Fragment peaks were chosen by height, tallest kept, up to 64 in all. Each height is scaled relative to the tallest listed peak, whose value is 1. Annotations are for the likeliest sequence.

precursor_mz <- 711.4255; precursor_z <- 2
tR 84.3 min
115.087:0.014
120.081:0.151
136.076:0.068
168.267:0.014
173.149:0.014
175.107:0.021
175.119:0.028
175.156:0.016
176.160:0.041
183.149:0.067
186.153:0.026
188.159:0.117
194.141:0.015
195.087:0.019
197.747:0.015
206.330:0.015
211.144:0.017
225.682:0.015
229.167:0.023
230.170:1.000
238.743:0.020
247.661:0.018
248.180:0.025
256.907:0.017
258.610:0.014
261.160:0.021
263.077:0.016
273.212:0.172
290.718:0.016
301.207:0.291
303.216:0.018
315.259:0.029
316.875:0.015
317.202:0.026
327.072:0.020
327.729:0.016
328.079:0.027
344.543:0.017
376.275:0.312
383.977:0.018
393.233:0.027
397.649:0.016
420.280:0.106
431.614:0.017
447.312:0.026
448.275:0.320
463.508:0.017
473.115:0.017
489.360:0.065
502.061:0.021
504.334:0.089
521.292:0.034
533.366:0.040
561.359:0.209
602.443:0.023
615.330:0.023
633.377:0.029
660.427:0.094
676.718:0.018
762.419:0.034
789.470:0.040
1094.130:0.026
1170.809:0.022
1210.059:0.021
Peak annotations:
F immonium: 120.081
whole tag: 230.170
internal FL: 261.160
a1: 273.212
b1: 301.207
y1: 376.275
a2: 420.280
b2: 448.275
y2: 504.334
a3: 533.366
b3: 561.359
y3: 633.377
b4: 660.427
y4: 762.419
b5: 789.470
Putative IDs:
1. [TMT6plex]-AFLVEEQK[TMT6plex]: 0.99
Molecular formula: C60[13C]8H110N12[15N]2O18; Monoisotopic mass: 1420.8332 Da; Mass error: +2.3 ppm; Precursor neutral mass: 1420.836 Da

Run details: Digestion of the proteins employed trypsin. Note that the data were acquired on Q Exactive with HCD fragmentation.